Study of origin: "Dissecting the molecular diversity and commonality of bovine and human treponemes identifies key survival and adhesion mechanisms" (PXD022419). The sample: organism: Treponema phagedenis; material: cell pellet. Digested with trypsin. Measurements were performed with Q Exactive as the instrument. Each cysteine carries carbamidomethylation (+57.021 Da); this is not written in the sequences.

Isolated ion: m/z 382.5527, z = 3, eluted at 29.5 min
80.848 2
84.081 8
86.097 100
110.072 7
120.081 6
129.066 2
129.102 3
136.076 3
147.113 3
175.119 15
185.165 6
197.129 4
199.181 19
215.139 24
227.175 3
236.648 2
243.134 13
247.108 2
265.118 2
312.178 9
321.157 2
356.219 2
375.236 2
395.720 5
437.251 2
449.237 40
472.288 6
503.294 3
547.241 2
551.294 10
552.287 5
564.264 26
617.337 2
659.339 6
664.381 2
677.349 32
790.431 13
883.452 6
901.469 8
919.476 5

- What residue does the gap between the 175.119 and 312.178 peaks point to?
  For a gap of 137.059, the match is histidine (H), with residue mass 137.059.

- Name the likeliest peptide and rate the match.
  IIEIIDHHR
Confidence: 99%

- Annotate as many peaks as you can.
  L/I immonium 86.097, y3 449.237, y5 677.349, y4 564.264, int IE-28 215.139, a2 199.181, y1 175.119, int IE 243.134, y6 790.431, y2 312.178, y7-18 901.469, H immonium 110.072, y5-18 659.339, y7 919.476, y6^2 395.720, b2 227.175, b3 356.219, y4-17 547.241

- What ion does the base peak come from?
  Peak m/z 86.097 -> L/I immonium: the immonium ion of leucine or isoleucine.

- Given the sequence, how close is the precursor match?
  m/z calculated: 382.5524. Resulting error: +0.9 ppm.

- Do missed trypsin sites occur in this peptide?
  No missed cleavages.

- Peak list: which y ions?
  y1, y2, y3, y4, y5, y6 and y7.